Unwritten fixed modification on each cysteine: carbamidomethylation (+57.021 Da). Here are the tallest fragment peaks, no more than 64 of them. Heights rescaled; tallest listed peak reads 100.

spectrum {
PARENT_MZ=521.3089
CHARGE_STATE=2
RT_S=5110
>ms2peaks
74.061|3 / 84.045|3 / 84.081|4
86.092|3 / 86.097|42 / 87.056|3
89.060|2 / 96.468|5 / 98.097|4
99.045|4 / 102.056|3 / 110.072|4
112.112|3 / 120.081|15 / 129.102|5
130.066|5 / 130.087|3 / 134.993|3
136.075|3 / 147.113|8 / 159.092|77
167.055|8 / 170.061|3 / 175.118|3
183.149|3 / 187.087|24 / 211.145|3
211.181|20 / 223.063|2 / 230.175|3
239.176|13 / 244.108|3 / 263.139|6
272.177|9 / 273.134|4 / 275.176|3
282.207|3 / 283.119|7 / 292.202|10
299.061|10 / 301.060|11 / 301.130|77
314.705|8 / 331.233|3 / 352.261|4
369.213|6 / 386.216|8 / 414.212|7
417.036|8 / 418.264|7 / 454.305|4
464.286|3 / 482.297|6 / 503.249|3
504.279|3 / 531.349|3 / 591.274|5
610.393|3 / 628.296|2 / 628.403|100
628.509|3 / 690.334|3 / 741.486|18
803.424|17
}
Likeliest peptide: GGWLPLSALK 99%
Molecular formula: C50H80N12O12 | Mass error: +1.3 ppm | Organism: Pristionchus pacificus | Observed mass: 1040.603 Da | Order taken from the database: A8-L9
Fragment assignments:
  84.08 imm K-NH3
  86.10 imm L/I
  87.06 a2
  129.10 y1-H2O
  130.09 y1-NH3
  147.11 y1
  159.09 imm W
  183.15 int. LP-CO
  211.15 int. LP
  244.11 int. GW
  273.13 a3
  283.12 b3-H2O
  301.13 b3
  314.71 y6++
  331.23 y3
  369.21 int. PLSA
  386.22 a4
  414.21 b4
  418.26 y4
  464.29 y8++
  482.30 int. PLSAL
  531.35 y5
  610.39 y6-H2O
  628.40 y6
  741.49 y7

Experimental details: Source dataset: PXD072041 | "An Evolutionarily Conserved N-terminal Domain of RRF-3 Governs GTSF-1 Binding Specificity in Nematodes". The study covers Caenorhabditis briggsae and Pristionchus pacificus. Sample details: material: whole animals (gravid adults); genotype: wild type; treatment: IgG control (rabbit IgG); time: adult; extract: immunoprecipitation. Enzyme: trypsin. Data were collected with HCD fragmentation on Q Exactive Plus.